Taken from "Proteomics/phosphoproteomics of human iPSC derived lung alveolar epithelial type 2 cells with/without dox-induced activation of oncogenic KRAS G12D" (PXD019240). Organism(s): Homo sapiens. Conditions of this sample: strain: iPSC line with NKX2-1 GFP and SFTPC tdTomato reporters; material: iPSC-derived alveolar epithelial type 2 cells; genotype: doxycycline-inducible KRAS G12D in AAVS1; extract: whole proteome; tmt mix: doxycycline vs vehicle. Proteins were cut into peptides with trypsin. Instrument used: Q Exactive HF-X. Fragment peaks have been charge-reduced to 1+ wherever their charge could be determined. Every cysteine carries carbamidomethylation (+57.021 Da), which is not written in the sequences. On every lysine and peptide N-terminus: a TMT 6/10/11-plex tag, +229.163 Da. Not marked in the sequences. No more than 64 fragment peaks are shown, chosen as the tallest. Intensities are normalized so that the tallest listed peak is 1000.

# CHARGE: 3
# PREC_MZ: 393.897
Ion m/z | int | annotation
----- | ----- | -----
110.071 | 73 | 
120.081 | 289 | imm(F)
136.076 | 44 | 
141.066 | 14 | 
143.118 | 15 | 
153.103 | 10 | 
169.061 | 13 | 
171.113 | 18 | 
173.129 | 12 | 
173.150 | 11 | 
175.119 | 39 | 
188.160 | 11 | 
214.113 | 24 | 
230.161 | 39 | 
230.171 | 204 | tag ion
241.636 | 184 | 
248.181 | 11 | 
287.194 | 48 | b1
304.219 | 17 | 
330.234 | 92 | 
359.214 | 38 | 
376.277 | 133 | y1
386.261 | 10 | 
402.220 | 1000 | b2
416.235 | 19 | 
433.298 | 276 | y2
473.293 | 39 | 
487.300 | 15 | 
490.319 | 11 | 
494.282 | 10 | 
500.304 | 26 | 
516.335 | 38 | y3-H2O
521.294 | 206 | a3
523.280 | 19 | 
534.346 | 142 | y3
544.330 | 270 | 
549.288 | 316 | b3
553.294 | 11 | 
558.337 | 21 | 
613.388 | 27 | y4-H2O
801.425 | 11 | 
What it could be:
  GDFPTGK (almost certain)
Modified residues: only the fixed ones
Precursor neutral mass: 1178.669 Da